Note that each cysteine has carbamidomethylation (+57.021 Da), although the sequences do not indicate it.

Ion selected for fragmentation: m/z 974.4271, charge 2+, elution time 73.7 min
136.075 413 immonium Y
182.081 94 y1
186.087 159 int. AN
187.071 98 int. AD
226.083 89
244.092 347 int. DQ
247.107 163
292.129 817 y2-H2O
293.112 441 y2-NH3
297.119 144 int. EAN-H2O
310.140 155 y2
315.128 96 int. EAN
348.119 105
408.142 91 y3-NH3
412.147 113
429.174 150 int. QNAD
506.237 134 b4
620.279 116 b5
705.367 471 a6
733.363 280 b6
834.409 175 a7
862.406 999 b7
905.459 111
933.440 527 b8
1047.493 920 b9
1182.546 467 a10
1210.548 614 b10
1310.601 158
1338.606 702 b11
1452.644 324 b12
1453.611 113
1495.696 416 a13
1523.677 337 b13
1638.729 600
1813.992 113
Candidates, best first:
* AYRDNLEANYQNADQY | very high
Elemental formula: C83H118N24O31
Calculated monoisotopic mass: 1946.8395 Da
Matched intensity: 86%
Bonds covered: 12 of 15

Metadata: For digestion, trypsin was used. The mass spectrometer was Q Exactive Plus.